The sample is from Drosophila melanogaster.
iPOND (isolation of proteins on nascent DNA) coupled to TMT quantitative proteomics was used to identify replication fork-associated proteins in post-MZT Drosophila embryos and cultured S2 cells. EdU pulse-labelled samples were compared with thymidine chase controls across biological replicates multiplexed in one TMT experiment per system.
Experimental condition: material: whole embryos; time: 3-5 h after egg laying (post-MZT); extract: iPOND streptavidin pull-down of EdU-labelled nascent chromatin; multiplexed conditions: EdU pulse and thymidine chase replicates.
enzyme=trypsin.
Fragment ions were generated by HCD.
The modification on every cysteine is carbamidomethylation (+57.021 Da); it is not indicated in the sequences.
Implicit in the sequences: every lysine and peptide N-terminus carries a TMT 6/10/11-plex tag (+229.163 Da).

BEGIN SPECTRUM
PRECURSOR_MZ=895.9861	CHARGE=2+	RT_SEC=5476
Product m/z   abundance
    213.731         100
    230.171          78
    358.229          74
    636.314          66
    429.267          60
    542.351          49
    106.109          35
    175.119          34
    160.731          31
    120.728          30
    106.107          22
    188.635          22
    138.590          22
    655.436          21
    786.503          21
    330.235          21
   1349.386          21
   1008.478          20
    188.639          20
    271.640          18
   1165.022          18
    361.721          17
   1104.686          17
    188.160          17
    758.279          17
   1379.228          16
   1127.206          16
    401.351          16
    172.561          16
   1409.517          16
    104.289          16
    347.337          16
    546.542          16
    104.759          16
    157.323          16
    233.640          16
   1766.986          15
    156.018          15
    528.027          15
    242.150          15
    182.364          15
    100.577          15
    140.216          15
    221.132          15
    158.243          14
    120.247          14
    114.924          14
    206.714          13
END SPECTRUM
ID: QALLQAVSDAMASTR
Confidence: near certain
Runners-up: nothing close
Chemical formula: C72[13C]4H132N21[15N]O25S
Calculated monoisotopic mass: 1789.9559 Da
Share of listed intensity explained: 35%
Bond coverage: 7 of 14
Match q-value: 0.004
Organism: Drosophila melanogaster
Measured neutral mass: 1789.958 Da
Assignments: 230.171 -> cleaved tag | 358.229 -> b1 | 636.314 -> y6 | 429.267 -> b2 | 542.351 -> b3 | 175.119 -> y1 | 655.436 -> b4 | 330.235 -> a1 | 1008.478 -> y10